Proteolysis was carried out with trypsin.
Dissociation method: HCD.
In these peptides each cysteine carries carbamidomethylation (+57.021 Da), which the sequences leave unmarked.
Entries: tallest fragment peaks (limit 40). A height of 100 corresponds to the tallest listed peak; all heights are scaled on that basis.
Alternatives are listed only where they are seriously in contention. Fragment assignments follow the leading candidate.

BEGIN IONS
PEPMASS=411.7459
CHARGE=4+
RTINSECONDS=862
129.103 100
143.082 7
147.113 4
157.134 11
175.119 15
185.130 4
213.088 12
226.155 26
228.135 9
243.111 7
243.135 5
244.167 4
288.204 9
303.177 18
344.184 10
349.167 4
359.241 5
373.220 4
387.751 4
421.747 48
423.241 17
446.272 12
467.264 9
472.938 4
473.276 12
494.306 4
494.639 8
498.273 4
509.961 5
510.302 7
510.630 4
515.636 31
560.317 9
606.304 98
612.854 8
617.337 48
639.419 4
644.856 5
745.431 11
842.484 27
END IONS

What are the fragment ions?
* 175.119 = y1
* 288.204 = y2
* 359.241 = y3
* 446.272 = y4
* 560.317 = y5
* 617.337 = y6
* 745.431 = y7
* 373.220 = y7²⁺
* 842.484 = y8
* 421.747 = y8²⁺
* 644.856 = y12²⁺
* 472.938 = y13³⁺
* 515.636 = y14³⁺
* 612.854 = y12-CH4SO²⁺

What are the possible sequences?
VKKVM[+15.9949]SIPKGNSALR
Conf.: almost certain

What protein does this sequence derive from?
Protein adenylyltransferase FICD (FICD, Q9BVA6), residues 202 to 216.

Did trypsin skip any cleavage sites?
It contains 3, located after K2, K3 and K9.